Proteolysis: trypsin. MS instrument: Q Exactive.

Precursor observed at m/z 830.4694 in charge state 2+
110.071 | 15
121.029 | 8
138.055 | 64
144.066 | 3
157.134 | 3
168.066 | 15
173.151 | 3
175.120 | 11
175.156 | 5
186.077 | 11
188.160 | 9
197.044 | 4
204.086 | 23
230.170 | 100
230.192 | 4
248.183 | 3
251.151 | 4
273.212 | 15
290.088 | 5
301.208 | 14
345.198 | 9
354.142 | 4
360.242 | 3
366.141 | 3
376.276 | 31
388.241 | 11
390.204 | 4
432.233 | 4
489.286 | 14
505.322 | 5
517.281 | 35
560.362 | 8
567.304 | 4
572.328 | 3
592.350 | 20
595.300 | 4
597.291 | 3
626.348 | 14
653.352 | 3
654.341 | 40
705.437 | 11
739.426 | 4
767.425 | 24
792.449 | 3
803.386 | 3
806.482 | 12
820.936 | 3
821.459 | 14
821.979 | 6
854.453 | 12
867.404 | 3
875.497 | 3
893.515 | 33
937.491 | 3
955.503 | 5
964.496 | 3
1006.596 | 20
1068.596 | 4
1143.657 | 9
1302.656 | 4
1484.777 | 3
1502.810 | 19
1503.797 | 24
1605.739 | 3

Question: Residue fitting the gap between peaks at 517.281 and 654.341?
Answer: The separation is 137.060, consistent with histidine (H) at residue mass 137.059.

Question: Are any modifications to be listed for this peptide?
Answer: Yep: a TMT 6/10/11-plex tag on the N-terminus and a TMT 6/10/11-plex tag on K11.

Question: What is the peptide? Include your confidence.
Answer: [TMT6plex]-ASEHLSTLSEK[TMT6plex]
Estimated probability: 0.99

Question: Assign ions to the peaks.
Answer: 110.071 is immonium H; 230.170 is tag ion; 251.151 is internal HL; 273.212 is a1; 301.208 is b1; 354.142 is internal SEH; 360.242 is a2; 376.276 is y1; 388.241 is b2; 489.286 is a3; 505.322 is y2; 517.281 is b3; 572.328 is y8²⁺; 592.350 is y3; 626.348 is a4; 654.341 is b4; 705.437 is y4; 739.426 is a5; 767.425 is b5; 806.482 is y5; 821.459 is precursor-H2O²⁺; 854.453 is b6; 875.497 is y6-H2O; 893.515 is y6; 937.491 is b7-H2O; 955.503 is b7; 1006.596 is y7; 1068.596 is b8; 1143.657 is y8

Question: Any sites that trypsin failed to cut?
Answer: Missed cleavages: none.

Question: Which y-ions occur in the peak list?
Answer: y1, y2, y3, y4, y5, y6, y7 and y8.

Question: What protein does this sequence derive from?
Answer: Apolipoprotein A-I (APOA1, A0ABI7YH13), residues 269 to 279.

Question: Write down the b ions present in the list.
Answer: b1, b2, b3, b4, b5, b6, b7 and b8.